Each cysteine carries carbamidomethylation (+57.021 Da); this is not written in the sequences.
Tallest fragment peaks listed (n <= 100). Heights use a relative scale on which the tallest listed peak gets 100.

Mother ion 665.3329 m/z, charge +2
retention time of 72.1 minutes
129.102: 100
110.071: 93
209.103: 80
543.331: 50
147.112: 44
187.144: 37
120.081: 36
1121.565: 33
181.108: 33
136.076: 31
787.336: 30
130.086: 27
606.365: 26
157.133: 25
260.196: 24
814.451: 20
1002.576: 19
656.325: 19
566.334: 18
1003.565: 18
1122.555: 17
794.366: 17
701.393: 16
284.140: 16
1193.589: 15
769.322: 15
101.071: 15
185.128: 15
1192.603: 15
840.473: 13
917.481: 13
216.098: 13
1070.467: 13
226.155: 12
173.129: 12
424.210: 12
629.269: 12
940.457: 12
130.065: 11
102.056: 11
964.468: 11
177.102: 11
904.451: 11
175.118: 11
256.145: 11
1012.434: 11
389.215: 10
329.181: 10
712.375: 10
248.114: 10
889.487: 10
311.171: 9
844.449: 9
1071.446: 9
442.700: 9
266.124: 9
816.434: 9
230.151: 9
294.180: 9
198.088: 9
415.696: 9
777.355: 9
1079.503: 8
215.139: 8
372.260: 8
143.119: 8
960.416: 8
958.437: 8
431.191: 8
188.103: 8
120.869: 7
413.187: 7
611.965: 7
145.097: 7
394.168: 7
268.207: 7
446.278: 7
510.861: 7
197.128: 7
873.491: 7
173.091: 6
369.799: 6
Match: HAGFTDGTPWLK
Estimated probability: 99%
Modified residues: none
Calculated mass: 1328.6513 Da
Precursor error: -0.1 ppm
Bonds covered: 10 of 11
Protein's organism: Bacillus atrophaeus
Measured neutral mass: 1328.651 Da
Order not fixed by the main ion series: G7-T8
Fragment ions:
147.11	y1
260.20	y2
446.28	y3
543.33	y4
701.39	y6
816.43	y7
917.48	y8
1121.57	y10
1192.60	y11
209.10	b2
266.12	b3
413.19	b4
629.27	b6
787.34	b8
394.17	b8++
442.70	b9++
1070.47	b10
129.10	y1-H2O
130.09	y1-NH3
248.11	b3-H2O
769.32	b8-H2O
181.11	a2
656.33	prec-H2O++
256.15	internal-PW-CO
284.14	internal-PW
110.07	imm. H
120.08	imm. F

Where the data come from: The origin of the sample is Bacillus atrophaeus ATCC 9372. Experimental condition: strain: ATCC 9372; material: spores; extract: SDS-PAGE single band, trypsin digest. The peptides result from digestion with trypsin. The instrument was Q Exactive HF.